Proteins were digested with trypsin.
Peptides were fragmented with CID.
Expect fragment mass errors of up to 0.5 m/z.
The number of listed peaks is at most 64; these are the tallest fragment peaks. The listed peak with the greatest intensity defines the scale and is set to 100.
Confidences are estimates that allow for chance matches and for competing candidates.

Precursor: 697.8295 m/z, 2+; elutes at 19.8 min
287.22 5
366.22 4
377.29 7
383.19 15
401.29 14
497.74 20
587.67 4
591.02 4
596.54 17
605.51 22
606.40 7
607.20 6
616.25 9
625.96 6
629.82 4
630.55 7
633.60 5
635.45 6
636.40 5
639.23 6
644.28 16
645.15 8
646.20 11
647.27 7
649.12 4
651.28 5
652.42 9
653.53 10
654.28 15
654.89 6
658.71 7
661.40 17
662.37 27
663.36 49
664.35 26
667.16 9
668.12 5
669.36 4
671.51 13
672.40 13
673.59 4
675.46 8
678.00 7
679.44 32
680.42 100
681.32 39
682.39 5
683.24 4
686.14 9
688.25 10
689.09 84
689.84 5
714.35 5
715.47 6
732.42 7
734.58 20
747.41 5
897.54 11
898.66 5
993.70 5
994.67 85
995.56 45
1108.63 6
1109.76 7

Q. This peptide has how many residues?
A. Number of residues: 13.

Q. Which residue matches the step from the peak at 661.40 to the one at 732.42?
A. Difference 71.02, in line with alanine (A) (residue mass 71.04).

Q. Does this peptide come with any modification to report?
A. No, none.

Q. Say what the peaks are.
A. y(3) +TEK = 377.29; y(6) +GTQ = 663.36; y(7) +A = 734.58; y(8) +Y = 897.54; y(9) +P = 994.67; y(9)++ = 497.74; y(10) +N = 1108.63; y(11)++ +T = 605.51; y(12)++ +N = 662.37; b(3) +ANT = 287.22; b(4) +N = 401.29; b(6) +PY = 661.40; b(7) +A = 732.42; y(11)-H2O++ = 596.54; y(12)-H2O++ = 653.53; b(4)-H2O = 383.19; b(6)-NH3 = 644.28; b(7)-H2O = 714.35; b(7)-NH3 = 715.47; p-H2O++ = 689.09; b(6)-NH3 iso1 = 645.15; y(6) iso1 = 664.35; y(8) iso1 = 898.66; y(9) iso1 = 995.56

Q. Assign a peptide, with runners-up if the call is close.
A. ANTNPYAGTQTEK (99%)